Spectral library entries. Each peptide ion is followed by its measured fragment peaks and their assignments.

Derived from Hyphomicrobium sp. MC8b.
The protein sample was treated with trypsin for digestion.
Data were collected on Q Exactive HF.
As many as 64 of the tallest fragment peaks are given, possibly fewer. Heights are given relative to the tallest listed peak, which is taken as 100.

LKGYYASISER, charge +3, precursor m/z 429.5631
91.05 3.6
110.07 4.3
112.09 7.9 immonium R-NH3
115.09 3.4
116.07 8.0
119.05 2.8
120.08 2.4
129.10 44.7
136.08 100.0 immonium Y
141.10 2.5 b3-H2O++
143.12 2.3
155.12 3.7
158.09 15.7 y1-NH3+
164.08 2.3
173.13 33.1 int. SI-CO
175.12 62.2 y1+
185.17 2.8
189.09 14.5 int. SE-CO
193.10 17.1 int. GY-CO
201.12 4.3 int. SI
217.08 13.7 int. SE
221.09 3.5 int. GY
226.12 2.7
247.14 3.5
269.12 3.5
276.66 19.5
287.13 4.0 y2-NH3+
288.20 17.8
299.14 2.7
299.17 2.4
304.16 8.9 y2+
312.18 9.1
332.16 2.3
343.20 4.5
349.19 3.4 int. KGY
356.16 4.5
359.03 9.9
374.17 10.5 y3-NH3+
377.18 4.7
384.16 10.0 int. GYY
391.19 86.0 y3+
434.28 2.4
504.27 27.9 y4+
512.25 3.5 int. KGYY
540.25 2.5
573.29 3.2 y5-H2O+
591.31 41.4 y5+
644.33 2.6
662.34 4.6 y6+
Conf.: 0.98